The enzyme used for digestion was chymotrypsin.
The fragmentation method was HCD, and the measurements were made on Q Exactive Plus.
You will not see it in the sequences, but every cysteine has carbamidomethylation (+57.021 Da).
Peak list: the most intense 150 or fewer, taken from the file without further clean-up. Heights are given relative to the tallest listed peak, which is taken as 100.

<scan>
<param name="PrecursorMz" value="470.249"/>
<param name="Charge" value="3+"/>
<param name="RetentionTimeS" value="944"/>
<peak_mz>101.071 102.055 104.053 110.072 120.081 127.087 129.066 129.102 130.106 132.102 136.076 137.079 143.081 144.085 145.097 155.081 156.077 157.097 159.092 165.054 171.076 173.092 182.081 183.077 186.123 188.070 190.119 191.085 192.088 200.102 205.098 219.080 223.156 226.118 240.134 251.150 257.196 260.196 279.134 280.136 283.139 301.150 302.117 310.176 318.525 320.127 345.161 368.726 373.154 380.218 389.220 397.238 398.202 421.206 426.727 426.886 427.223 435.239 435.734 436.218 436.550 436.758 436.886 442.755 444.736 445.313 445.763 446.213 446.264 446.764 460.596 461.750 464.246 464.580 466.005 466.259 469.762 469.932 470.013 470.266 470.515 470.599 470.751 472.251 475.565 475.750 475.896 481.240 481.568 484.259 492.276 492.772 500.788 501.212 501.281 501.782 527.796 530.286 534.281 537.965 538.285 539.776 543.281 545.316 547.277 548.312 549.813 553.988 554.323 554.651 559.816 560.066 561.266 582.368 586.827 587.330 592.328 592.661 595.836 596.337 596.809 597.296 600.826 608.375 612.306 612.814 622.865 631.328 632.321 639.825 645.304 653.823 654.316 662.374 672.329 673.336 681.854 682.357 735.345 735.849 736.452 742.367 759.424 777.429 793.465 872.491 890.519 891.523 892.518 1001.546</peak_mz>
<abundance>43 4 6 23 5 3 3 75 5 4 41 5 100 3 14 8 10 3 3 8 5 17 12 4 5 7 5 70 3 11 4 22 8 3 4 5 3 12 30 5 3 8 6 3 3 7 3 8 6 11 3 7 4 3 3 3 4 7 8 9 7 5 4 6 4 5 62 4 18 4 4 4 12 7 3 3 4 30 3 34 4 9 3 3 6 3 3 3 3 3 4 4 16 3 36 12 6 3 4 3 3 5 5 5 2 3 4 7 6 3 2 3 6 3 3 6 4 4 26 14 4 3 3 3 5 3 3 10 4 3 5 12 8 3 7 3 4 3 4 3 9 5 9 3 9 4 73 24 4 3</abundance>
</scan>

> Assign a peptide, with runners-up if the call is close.
SMTAQPGPGHGKKL
Confidence: 99%

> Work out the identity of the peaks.
101.071 = Imm-Q; 104.053 = Imm-M; 110.072 = Imm-H; 132.102 = y1; 191.085 = a2; 192.088 = a2 isotope; 219.080 = b2; 260.196 = y2; 283.139 = int(QPG); 301.150 = int(TAQ); 302.117 = b3-H2O; 320.127 = b3; 368.726 = y7++; 373.154 = b4-H2O; 397.238 = y8++; 398.202 = int(TAQP); 445.313 = y4; 445.763 = y9++; 446.213 = int(PGPGH); 446.264 = y9++ isotope; 446.764 = y9++ 2nd isotope; 464.246 = prec-H2O+++; 464.580 = prec-H2O+++ isotope; 501.212 = b5-H2O; 501.281 = y10-NH3++; 501.782 = y10-NH3++ isotope; 545.316 = y11++; 582.368 = y5; 586.827 = y12-H2O++; 595.836 = y12++; 596.337 = y12++ isotope; 736.452 = y7; 793.465 = y8; 890.519 = y9; 891.523 = y9 isotope; 1001.546 = y10-NH3

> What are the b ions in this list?
b2 and b3.

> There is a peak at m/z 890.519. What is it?
The peak at m/z 890.519 is assigned to y9, which represents the last 9 residues (PGPGHGKKL), charge 1+.